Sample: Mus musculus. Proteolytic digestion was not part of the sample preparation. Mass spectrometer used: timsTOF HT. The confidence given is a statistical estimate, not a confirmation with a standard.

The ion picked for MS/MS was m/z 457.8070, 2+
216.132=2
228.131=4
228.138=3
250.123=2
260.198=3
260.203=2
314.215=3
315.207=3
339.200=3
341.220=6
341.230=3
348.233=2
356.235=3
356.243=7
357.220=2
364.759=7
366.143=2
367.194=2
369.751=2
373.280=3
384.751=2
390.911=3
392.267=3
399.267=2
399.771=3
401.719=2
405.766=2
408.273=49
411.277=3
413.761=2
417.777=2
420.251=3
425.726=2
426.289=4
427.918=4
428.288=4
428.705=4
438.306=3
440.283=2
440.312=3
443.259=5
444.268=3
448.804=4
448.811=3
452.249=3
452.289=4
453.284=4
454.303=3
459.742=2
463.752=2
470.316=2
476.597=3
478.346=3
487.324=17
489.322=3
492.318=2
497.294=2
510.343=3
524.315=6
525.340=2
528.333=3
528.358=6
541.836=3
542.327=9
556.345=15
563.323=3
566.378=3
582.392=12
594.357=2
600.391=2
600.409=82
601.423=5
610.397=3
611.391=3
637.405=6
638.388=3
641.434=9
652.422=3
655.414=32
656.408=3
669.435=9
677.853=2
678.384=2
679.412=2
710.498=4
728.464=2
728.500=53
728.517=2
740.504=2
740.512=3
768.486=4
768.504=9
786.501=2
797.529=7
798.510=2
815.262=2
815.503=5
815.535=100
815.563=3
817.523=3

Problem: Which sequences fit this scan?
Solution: VSKLNILK (confident, 99%)

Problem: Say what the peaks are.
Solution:
m/z 260.198: y2
m/z 373.280: y3
m/z 487.324: y4
m/z 600.409: y5
m/z 728.500: y6
m/z 364.759: y6(2+)
m/z 815.535: y7
m/z 408.273: y7(2+)
m/z 315.207: b3
m/z 428.288: b4
m/z 542.327: b5
m/z 655.414: b6
m/z 768.504: b7
m/z 384.751: b7(2+)
m/z 356.243: y6-NH3(2+)
m/z 797.529: y7-H2O
m/z 798.510: y7-NH3
m/z 399.267: y7-H2O(2+)
m/z 524.315: b5-H2O
m/z 637.405: b6-H2O
m/z 638.388: b6-NH3
m/z 740.504: a7
m/z 448.804: precursor-H2O(2+)
m/z 341.220: int. LNI
m/z 443.259: int. SKLN
m/z 454.303: int. LNIL

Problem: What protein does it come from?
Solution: Large ribosomal subunit protein uL4 (Rpl4, Q9D8E6), residues 232 to 239.

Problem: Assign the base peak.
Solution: The signal at m/z 815.535 corresponds to y7, namely the last 7 residues (SKLNILK), charge 1+.

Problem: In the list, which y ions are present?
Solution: y2, y3, y4, y5, y6 and y7.